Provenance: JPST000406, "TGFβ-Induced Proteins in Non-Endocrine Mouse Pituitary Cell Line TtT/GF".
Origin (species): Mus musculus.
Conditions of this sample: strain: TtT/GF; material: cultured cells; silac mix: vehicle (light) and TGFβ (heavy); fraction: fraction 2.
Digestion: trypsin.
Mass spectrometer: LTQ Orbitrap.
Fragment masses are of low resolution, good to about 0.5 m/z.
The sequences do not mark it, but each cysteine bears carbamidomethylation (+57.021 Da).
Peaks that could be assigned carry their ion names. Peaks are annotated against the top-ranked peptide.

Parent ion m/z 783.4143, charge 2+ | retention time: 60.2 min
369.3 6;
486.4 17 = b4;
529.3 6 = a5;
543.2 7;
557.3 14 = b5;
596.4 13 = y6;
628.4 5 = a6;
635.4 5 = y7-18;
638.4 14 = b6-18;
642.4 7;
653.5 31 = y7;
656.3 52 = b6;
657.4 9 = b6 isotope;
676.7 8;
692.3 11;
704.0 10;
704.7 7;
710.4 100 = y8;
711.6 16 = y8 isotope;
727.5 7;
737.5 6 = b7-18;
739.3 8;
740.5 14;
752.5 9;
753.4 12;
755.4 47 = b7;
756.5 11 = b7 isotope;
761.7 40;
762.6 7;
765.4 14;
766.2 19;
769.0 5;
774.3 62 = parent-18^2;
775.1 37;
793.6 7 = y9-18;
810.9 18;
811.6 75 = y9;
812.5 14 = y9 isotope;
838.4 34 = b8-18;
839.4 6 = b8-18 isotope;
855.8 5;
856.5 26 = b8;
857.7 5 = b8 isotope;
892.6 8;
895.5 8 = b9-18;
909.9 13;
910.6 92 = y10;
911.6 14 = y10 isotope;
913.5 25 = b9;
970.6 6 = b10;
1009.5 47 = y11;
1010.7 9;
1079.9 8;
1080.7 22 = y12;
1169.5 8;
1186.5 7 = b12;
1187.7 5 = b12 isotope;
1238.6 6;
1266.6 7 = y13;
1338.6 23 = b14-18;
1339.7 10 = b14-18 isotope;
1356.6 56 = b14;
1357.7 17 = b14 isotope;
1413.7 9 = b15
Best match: LGEWAVVTGGTDGIGK[+6.0201] 0.99
Mods: a heavy SILAC label on K16 | Formula: C63[13C]6H110N18O23 | Calculated mass: 1564.8193 Da | Error: -3.3 ppm | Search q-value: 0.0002